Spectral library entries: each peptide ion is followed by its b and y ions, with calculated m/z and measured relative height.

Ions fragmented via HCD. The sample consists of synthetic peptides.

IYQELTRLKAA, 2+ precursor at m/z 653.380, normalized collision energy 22
161.09 130 y2
277.15 270 b2
289.19 160 y3
402.27 70 y4
405.21 170 b3
452.75 60 b7(2+)
515.31 480 y9(2+)
534.26 130 b4
558.37 80 y5
573.34 609 b9(2+)
596.84 210 y10(2+)
608.86 999 b10(2+)
647.34 60 b5
659.42 190 y6
772.50 90 y7
901.55 210 y8
904.49 90 b7
1017.57 290 b8
1029.61 240 y9
1145.67 50 b9

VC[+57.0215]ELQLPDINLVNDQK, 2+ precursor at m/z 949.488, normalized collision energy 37
147.11 80 y1
260.11 819 b2
275.17 200 y2
389.15 999 b3
390.20 150 y3
502.23 260 b4
504.24 629 y4
603.31 410 y5
630.29 100 b5
716.39 190 y6
743.38 70 b6
830.44 200 y7
943.52 160 y8
1058.55 60 y9
1155.60 769 y10
1268.68 140 y11

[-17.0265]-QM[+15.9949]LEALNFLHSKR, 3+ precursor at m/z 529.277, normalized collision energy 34
175.12 190 y1
259.07 999 b2
264.16 90 y4(2+)
303.21 50 y2
320.70 20 y5(2+)
372.16 330 b3
390.25 220 y3
394.23 130 y6(2+)
451.25 340 y7(2+)
501.20 100 b4
507.80 430 y8(2+)
527.30 500 y4
543.31 989 y9(2+)
572.24 20 b5
607.84 539 y10(2+)
640.39 330 y5
664.38 480 y11(2+)
787.46 240 y6
901.50 330 y7
1014.58 60 y8
1085.62 50 y9

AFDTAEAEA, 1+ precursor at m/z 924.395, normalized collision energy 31
219.11 479 b2
334.14 999 b3
419.18 205 y4
435.19 821 b4
490.21 137 y5
506.22 684 b5
635.27 643 b6
706.30 301 b7

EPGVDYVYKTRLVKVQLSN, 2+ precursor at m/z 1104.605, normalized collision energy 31
133.06 140 y1
220.09 300 y2
227.10 60 b2
284.12 100 b3
333.18 300 y3
383.19 100 b4
461.24 759 y4
498.22 160 b5
560.30 280 y5
643.40 80 y11(2+)
661.28 360 b6
688.40 999 y6
724.93 80 y12(2+)
760.35 300 b7
760.91 160 b13(2+)
787.47 160 y7
824.96 160 b14(2+)
856.00 679 y14(2+)
874.49 699 b15(2+)
900.55 120 y8
913.51 180 y15(2+)
923.41 140 b8
938.52 460 b16(2+)
963.05 100 y16(2+)
991.56 300 y17(2+)
995.06 500 b17(2+)
1038.58 320 b18(2+)
1040.08 799 y18(2+)
1056.65 180 y9
1157.70 579 y10
1285.80 460 y11
1308.66 100 b11
1421.74 100 b12
1448.86 739 y12
1520.81 320 b13
1547.93 320 y13
1648.91 100 b14
1710.99 180 y14
1747.97 180 b15
1826.02 120 y15

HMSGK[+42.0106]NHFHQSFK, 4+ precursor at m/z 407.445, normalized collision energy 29
147.11 699 y1
255.14 40 y4(2+)
269.11 999 b2
294.18 320 y2
323.67 140 y5(2+)
356.14 90 b3
373.50 170 b9(3+)
381.21 450 y3
397.20 140 y6(2+)
405.54 50 y9(3+)
413.16 50 b4
416.19 180 b10(3+)
417.69 360 b7(2+)
445.20 300 b11(3+)
453.56 110 y11(3+)
465.73 280 y7(2+)
491.22 150 b8(2+)
509.27 310 y4
522.75 210 y8(2+)
559.75 529 b9(2+)
583.27 120 b5
607.81 90 y9(2+)
623.78 30 b10(2+)
636.32 210 y10(2+)
646.33 200 y5
667.30 90 b11(2+)
679.83 470 y11(2+)
697.31 110 b6
793.40 200 y6
834.37 120 b7
981.44 160 b8

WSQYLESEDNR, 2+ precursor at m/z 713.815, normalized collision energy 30
175.12 50 y1
274.12 150 b2
289.16 549 y2
402.18 140 b3
404.19 120 y3
533.23 90 y4
565.24 60 b4
577.26 20 y9(2+)
620.26 779 y5
678.32 40 b5
749.31 889 y6
862.39 959 y7
1025.45 999 y8
1153.51 320 y9
1240.54 460 y10

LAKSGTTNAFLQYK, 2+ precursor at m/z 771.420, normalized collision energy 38
147.11 679 y1
185.13 240 b2
310.18 999 y2
400.26 390 b4
438.23 390 y3
551.32 470 y4
679.36 150 y12(2+)
698.39 330 y5
769.42 230 y6
844.45 130 b9
984.51 310 y8
991.52 170 b10
1142.58 250 y10
1229.62 500 y11

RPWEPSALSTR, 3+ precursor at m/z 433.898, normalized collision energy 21
175.12 50 y1
238.65 140 y4(2+)
254.16 250 b2
274.16 40 y5(2+)
276.17 60 y2
285.15 80 b4(2+)
333.67 60 b5(2+)
363.20 889 y3
366.21 809 y7(2+)
377.19 120 b6(2+)
412.71 60 b7(2+)
440.24 210 b3
469.25 70 b8(2+)
476.28 699 y4
512.76 30 b9(2+)
547.32 500 y5
569.28 999 b4
634.35 270 y6
731.40 340 y7
753.37 200 b6
824.40 380 b7

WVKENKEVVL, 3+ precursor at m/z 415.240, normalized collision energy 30
132.10 999 y1
231.17 140 y2
286.15 150 b2
393.22 30 b6(2+)
457.74 140 b7(2+)
479.78 50 y8(2+)
507.27 170 b8(2+)
529.32 60 y9(2+)
556.81 30 b9(2+)
657.34 50 b5
701.42 20 y6
785.43 30 b6
830.46 30 y7
914.47 30 b7
1013.54 30 b8

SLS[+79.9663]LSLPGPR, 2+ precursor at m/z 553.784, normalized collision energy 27
175.12 70 y1
201.12 300 b2
272.17 40 y2
329.19 70 y3
368.12 120 b3
426.25 999 y4
539.33 280 y5
568.24 40 b5
626.36 729 y6
739.45 230 y7
906.44 509 y8

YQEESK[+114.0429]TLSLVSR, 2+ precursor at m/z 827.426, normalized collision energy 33
175.12 160 y1
262.15 300 y2
292.13 689 b2
361.22 290 y3
421.17 250 b3
474.30 210 y4
550.21 90 b4
552.82 40 y9(2+)
561.34 539 y5
674.42 370 y6
681.86 50 y11(2+)
775.47 879 y7
879.38 40 b6
1017.61 310 y8
1104.64 759 y9
1233.68 589 y10
1362.72 999 y11

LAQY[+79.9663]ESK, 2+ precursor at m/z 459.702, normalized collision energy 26
147.11 100 y1
185.13 460 b2
234.14 120 y2
367.64 300 y5(2+)
403.16 300 y6(2+)
606.22 360 y4
734.28 639 y5
805.31 999 y6

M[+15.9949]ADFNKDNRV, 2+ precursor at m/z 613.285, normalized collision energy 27
219.08 307 b2
334.11 230 b3
388.23 999 y3
446.74 230 y7(2+)
503.26 307 y4
504.25 307 y8(2+)
554.75 230 b9(2+)
745.40 461 y6
838.34 461 b7
892.46 461 y7
1007.49 384 y8